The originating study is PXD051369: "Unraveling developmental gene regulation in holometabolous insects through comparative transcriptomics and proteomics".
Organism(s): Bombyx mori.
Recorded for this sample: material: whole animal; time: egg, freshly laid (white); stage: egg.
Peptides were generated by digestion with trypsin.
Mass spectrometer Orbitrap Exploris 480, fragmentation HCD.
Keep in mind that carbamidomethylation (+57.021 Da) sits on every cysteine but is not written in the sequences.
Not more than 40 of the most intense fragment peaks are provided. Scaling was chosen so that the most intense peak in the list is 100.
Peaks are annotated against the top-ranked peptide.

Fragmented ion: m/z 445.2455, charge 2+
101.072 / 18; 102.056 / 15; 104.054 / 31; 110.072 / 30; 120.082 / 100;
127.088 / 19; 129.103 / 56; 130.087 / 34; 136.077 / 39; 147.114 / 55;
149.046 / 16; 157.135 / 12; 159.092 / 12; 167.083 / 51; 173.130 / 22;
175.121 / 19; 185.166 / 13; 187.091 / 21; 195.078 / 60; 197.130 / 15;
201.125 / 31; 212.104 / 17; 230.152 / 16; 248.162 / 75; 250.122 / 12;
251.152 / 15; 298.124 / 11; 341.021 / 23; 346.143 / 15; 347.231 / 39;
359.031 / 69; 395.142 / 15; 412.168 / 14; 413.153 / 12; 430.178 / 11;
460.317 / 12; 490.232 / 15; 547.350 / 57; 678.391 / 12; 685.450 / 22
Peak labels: imm Q (101.072), imm M (104.054), a1 (127.088), y1-H2O (129.103), y1-NH3 (130.087), y1 (147.114), internal-SI-CO (173.130), b2-NH3 (195.078), internal-SI (201.125), b2 (212.104), y2-H2O (230.152), y2 (248.162), y3 (347.231), b4-H2O (412.168), b4-NH3 (413.153), b4 (430.178), y4 (460.317), y5 (547.350), y6 (678.391)
Plausible peptides:
* [+26.0157]-QGMSIVTK [0.85]
Monoisotopic mass: 888.4739 Da
Precursor error: +2.9 ppm
Explained intensity: 52%
Cleavages seen: 6 of 7
Stretches of unproven order: Q1-G2